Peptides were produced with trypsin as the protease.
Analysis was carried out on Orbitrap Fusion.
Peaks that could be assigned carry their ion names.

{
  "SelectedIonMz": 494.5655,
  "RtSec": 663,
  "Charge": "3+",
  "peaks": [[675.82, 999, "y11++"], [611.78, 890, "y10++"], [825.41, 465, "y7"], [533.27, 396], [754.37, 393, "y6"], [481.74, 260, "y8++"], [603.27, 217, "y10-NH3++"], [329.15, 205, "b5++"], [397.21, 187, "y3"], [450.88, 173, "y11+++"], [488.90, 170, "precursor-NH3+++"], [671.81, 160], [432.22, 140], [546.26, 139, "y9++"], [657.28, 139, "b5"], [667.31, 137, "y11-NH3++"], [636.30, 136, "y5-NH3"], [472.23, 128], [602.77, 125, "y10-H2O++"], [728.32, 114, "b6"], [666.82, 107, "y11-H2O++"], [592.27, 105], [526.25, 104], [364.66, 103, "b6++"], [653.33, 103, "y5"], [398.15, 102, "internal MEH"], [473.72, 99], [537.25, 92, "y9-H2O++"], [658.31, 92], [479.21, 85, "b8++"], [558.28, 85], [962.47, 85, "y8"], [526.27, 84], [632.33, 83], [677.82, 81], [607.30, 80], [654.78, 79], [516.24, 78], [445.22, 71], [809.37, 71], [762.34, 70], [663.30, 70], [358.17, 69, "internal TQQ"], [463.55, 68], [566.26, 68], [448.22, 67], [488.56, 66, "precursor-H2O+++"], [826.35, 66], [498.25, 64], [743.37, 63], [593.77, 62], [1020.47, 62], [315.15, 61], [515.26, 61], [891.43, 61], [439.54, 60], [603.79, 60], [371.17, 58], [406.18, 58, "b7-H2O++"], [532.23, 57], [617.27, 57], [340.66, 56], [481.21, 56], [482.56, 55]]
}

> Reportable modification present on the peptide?
No reportable modification.

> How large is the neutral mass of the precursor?
That works out to 1480.675 Da: (m/z − 1.00728) × 3.

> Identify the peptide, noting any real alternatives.
MKMEHATQQYSK [99%]